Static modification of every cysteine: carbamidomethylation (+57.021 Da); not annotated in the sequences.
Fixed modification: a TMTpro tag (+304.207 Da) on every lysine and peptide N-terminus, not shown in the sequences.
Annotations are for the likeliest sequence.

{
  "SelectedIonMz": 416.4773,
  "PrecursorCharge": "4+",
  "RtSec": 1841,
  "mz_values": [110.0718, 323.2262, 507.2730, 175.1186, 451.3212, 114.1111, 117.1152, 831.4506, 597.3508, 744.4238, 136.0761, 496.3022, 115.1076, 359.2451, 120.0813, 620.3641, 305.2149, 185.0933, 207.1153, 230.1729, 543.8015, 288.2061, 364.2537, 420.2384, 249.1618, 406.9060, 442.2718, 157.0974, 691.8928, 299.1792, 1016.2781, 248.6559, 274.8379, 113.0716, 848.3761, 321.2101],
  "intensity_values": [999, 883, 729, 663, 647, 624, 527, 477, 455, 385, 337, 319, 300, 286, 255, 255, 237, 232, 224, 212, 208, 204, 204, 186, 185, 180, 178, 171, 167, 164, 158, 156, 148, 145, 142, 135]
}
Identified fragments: 175.1186 = y1 +R, 288.2061 = y2 +L, 359.2451 = y3 +A, 496.3022 = y4 +H, 248.6559 = y4 2+, 597.3508 = y5 +T, 299.1792 = y5 2+, 744.4238 = y6 +F, 831.4506 = y7 +S, 420.2384 = b1 +D, 507.2730 = b2 +S, 620.3641 = b3 +L, 157.0974 = internal PS-CO, 185.0933 = internal PS, 110.0718 = Imm-H, 120.0813 = Imm-F, 305.2149 = whole tag
Peptide call: DSLDPSFTHALR
ID confidence: confident, 99%
Next best: none
Backbone bonds with an ion: 10 of 11 | Protein match: KH domain-containing, RNA-binding, signal transduction-associated protein 3 (Khdrbs3, Q9R226) | Observed mass: 1661.880 Da

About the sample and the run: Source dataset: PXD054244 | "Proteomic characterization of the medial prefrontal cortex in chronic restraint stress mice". This one is from Mus musculus. Conditions of this sample: material: medial prefrontal cortex. Cleavage enzyme: trypsin. For these measurements the instrument was Orbitrap Fusion Lumos.